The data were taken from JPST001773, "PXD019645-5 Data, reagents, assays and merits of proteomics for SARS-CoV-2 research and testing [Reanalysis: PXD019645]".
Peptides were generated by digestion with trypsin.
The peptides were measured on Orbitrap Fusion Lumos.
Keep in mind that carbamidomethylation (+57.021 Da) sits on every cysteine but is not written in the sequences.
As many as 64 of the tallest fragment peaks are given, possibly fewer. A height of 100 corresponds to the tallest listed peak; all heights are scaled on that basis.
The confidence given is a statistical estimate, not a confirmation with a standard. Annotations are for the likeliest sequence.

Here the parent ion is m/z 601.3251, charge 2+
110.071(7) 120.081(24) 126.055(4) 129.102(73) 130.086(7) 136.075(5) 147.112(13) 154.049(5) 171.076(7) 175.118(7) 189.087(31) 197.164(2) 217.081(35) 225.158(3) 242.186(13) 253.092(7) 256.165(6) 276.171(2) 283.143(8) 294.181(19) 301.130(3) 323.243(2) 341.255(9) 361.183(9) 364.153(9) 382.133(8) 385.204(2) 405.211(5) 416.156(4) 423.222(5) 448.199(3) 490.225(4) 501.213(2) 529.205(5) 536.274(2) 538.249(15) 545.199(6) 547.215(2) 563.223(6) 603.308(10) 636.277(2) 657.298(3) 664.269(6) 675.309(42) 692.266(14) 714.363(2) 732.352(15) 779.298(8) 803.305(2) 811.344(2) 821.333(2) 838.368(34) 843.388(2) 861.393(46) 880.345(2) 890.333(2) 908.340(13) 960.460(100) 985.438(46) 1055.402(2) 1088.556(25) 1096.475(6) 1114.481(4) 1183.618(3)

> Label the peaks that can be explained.
y1 at 175.118; y3 at 361.183; y4 at 490.225; y5 at 603.308; y6 at 732.352; y7 at 861.393; y8 at 960.460; y9 at 1088.556; b2 at 242.186; b3 at 341.255; y7-H2O at 843.388; y9-NH3^2 at 536.274; b2-NH3 at 225.158; b3-H2O at 323.243

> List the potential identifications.
LKVEELEGER
Confidence: 99%
Likely co-fragmented peptide: SEFYHDEFK (2+), giving y1 at 147.112; b2 at 217.081; y2 at 294.181; y3 at 423.222; y4 at 538.249; b5 at 664.269; y5 at 675.309; b6 at 779.298; y6 at 838.368; b7 at 908.340; y7 at 985.438; b8 at 1055.402; y8 at 1114.481